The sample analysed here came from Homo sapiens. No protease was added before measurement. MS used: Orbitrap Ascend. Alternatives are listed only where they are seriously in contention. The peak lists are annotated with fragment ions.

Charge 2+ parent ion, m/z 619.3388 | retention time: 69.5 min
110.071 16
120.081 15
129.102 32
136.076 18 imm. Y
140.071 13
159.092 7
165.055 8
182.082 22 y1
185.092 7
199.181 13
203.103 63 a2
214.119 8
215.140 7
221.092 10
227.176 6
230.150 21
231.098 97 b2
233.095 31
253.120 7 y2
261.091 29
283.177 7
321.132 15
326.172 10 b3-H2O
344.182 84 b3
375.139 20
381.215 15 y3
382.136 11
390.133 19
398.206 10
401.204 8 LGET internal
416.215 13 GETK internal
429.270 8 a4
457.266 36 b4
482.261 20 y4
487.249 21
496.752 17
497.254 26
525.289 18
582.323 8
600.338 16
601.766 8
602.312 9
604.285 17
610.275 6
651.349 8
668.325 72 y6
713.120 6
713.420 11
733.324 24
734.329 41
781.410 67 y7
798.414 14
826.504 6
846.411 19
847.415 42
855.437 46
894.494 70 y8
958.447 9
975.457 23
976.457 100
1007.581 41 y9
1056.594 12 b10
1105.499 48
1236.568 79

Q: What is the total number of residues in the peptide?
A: Residue count: 11.

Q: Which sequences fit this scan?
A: TEIILGETKAY
Certainty: 99%
Probably co-isolated: MEELENERW [z=2] - b2 261.09, b3 390.13, y4 604.29, y5 733.32, y6 846.41, y7 975.46